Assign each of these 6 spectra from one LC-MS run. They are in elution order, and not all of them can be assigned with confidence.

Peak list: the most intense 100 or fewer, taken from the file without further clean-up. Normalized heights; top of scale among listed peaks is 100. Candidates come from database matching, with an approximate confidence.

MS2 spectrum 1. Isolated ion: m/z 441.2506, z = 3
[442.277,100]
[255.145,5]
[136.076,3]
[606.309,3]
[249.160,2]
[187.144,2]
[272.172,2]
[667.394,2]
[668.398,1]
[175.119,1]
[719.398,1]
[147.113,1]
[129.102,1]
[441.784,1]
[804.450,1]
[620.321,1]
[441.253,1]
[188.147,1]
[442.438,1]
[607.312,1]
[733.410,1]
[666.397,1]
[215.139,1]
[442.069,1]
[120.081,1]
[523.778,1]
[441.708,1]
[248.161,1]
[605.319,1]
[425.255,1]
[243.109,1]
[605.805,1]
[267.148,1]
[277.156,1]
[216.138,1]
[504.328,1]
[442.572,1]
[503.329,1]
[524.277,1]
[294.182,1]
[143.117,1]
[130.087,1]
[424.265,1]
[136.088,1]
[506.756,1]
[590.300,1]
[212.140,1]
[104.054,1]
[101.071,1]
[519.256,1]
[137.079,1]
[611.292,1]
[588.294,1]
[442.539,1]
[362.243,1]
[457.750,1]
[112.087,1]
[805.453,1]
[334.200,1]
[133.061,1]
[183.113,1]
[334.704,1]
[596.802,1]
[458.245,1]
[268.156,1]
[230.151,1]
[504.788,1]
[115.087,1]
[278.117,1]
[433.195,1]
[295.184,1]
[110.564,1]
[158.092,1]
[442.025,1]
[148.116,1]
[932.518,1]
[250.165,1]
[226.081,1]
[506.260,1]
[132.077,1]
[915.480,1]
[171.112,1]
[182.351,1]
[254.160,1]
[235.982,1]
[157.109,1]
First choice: no confident match
Neutral mass: 1320.730 Da

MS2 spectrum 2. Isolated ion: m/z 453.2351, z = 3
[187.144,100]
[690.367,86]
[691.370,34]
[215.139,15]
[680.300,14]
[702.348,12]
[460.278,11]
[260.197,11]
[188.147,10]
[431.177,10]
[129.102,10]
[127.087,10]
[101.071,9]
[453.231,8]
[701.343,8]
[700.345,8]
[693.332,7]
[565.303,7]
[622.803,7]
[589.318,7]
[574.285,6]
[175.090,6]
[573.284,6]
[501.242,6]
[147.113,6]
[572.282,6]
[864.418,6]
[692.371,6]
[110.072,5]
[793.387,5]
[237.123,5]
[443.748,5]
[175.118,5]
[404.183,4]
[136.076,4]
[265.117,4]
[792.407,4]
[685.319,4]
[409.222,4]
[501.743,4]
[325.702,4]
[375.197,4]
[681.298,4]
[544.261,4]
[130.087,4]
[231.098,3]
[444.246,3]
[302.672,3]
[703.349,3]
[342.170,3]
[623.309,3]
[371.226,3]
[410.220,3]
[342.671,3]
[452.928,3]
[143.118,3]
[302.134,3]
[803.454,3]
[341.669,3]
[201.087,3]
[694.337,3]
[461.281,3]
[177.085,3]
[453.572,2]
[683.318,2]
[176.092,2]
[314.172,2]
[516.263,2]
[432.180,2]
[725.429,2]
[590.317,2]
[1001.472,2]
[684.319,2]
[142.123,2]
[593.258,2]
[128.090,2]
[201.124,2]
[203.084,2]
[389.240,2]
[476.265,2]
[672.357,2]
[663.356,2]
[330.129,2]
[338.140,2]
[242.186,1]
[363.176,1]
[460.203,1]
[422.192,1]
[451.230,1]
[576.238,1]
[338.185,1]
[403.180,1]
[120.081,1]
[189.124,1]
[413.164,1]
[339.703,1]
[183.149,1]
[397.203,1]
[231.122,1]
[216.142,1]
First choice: no reliable match
Neutral mass: 1356.683 Da
Part of the spectrum fits: TITEAELK [z=2] - y(1)+ 147.113, b(2)+ 215.139, y(2)+ 260.197, y(3)+ 389.240, y(4)+ 460.278, b(5)+ 516.263, y(5)+ 589.318, y(6)+ 690.367, y(7)+ 803.454

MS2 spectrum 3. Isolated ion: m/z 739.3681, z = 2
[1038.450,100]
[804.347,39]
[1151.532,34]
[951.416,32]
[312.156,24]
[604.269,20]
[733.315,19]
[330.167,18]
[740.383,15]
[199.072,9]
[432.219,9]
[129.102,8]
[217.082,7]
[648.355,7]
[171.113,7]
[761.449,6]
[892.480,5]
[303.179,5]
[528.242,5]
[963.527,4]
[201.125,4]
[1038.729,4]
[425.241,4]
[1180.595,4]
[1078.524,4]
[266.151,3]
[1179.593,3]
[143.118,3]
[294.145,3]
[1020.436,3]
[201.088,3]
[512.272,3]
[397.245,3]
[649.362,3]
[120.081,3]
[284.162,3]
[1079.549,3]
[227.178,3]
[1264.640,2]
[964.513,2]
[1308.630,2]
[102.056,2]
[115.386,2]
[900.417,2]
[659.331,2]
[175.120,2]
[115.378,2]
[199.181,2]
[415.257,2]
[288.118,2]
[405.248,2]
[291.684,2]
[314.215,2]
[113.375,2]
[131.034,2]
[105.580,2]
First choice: unidentified
Neutral mass: 1476.722 Da

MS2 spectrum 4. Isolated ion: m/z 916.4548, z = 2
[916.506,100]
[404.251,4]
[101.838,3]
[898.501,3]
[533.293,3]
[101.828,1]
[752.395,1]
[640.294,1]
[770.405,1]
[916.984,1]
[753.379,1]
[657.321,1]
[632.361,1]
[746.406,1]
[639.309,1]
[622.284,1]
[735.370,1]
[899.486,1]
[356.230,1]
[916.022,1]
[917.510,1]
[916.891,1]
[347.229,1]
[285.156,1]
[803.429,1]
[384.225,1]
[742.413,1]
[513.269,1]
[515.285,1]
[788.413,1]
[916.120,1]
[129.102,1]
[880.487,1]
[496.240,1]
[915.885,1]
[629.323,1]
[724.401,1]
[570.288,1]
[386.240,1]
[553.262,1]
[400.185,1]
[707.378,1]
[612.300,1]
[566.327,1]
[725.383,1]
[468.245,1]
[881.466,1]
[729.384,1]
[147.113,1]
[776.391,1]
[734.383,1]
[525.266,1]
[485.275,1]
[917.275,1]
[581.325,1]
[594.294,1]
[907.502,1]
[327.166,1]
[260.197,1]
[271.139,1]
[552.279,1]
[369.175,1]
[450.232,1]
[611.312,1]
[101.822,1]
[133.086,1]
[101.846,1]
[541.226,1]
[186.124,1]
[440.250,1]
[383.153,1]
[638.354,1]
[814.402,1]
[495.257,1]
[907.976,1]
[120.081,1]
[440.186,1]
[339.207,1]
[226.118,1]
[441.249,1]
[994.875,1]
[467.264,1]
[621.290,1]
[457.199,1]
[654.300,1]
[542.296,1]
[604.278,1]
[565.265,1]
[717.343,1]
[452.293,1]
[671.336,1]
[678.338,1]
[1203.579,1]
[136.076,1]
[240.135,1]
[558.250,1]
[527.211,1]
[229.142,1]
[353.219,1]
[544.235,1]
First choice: none found
Neutral mass: 1830.895 Da

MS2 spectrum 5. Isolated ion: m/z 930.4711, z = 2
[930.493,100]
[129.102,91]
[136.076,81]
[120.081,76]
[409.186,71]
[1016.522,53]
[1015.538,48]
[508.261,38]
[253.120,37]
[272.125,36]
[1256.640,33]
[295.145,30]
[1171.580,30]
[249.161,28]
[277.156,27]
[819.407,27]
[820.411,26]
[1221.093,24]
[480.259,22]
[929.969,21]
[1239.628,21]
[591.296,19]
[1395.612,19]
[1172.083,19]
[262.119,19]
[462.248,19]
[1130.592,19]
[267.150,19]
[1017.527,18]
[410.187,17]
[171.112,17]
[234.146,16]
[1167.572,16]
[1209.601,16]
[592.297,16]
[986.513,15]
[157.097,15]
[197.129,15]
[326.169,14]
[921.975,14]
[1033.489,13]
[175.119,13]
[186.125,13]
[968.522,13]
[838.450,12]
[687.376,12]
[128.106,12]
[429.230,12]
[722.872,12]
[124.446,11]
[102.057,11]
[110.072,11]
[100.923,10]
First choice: no confident match
Neutral mass: 1858.928 Da

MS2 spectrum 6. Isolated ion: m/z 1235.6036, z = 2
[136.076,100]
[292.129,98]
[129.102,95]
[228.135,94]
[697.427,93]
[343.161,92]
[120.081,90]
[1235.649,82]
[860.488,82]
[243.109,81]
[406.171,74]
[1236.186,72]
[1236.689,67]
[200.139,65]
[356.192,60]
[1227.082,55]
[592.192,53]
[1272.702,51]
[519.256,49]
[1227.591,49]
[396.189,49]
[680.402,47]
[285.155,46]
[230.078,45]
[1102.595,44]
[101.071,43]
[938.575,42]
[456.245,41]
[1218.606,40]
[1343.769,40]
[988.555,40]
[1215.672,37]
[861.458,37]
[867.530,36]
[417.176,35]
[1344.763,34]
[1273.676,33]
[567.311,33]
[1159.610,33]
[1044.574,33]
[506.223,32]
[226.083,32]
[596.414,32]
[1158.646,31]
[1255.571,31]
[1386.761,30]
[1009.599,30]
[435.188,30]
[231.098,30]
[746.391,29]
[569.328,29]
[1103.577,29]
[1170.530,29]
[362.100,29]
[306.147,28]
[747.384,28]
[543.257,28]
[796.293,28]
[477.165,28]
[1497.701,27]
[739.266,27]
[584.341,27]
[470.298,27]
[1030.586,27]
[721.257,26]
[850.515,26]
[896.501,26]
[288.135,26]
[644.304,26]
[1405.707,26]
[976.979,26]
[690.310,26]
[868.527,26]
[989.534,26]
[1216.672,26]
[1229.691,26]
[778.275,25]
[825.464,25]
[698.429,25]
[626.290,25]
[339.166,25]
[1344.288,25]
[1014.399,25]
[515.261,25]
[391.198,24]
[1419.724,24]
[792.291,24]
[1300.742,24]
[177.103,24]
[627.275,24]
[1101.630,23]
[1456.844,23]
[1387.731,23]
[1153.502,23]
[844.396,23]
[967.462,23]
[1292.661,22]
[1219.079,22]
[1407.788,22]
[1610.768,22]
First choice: no peptide assigned
Neutral mass: 2469.193 Da

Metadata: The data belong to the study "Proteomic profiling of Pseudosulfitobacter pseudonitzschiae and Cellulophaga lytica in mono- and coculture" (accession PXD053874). Organisms in this study: Cellulophaga lytica and Pseudosulfitobacter pseudonitzschiae. Sample conditions: material: cells from agar colonies; medium: RMAR agar (1.2% agar). Proteolysis: trypsin. The peptide ions were fragmented by HCD; the mass spectrometer was Orbitrap Exploris 480.